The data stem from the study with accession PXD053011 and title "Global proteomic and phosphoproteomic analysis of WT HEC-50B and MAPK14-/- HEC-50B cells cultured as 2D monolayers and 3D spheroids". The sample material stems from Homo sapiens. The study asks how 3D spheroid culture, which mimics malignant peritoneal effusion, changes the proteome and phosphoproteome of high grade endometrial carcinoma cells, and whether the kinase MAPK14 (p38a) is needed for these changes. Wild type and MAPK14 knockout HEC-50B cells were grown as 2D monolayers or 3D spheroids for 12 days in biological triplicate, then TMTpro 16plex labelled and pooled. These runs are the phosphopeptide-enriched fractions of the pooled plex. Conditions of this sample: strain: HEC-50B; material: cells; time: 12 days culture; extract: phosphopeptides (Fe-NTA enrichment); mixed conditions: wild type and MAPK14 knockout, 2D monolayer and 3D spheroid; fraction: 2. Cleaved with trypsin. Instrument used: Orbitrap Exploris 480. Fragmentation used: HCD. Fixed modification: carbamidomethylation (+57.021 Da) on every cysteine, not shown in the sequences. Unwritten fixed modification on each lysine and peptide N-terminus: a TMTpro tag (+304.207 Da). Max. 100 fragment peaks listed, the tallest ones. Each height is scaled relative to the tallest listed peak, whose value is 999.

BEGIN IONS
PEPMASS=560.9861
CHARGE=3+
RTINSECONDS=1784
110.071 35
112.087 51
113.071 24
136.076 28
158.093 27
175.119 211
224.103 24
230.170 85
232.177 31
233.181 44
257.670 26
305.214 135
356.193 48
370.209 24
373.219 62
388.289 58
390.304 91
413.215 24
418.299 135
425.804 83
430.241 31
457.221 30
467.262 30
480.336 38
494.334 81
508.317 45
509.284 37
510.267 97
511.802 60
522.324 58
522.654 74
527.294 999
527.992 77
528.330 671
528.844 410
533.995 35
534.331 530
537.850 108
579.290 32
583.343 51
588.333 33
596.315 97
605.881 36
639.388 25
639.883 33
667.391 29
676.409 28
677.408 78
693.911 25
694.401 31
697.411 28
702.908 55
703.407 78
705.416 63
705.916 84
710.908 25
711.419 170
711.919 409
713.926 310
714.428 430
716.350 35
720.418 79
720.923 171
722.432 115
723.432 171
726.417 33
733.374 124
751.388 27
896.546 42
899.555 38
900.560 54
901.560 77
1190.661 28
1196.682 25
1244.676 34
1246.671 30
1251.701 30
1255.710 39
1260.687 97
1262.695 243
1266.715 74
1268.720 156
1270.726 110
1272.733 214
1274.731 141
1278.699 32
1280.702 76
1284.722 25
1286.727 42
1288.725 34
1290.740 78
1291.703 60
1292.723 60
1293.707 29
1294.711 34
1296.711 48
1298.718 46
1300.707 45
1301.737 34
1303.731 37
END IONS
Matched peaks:
- 175.119: y1+
- 373.219: y3+
- 430.241: y4+
- 527.294: y5+
- 418.299: b1+
- 425.804: b2++
- 494.334: b3++
- 1251.701: b5+
- 158.093: y1-NH3+
- 356.193: y3-NH3+
- 413.215: y4-NH3+
- 509.284: y5-H2O+
- 510.267: y5-NH3+
- 596.315: y6-H3PO4+
- 733.374: y7-H3PO4+
- 583.343: y8-H3PO4++
- 528.844: b4-H3PO4++
- 1291.703: b6-NH3+
- 605.881: b6-H3PO4++
- 390.304: a1+
- 528.330: precursor-H3PO4+++
- 110.071: imm(H)
- 112.087: imm(R-NH3)
- 305.214: whole tag
Top hit: IKHS[Phospho]PGPTR
Estimated confidence: secure, 99%
PTMs: phosphorylation on S4; Formula: C59[13C]14H124N17[15N]4O21P; Calculated mass: 1679.9369 Da; Precursor error: -0.3 ppm; Matched intensity: 37%; Cleavages seen: 7 of 8; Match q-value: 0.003; Protein's organism: Homo sapiens; Termini: one end was not made by the enzyme; Order taken from the database: P7-T8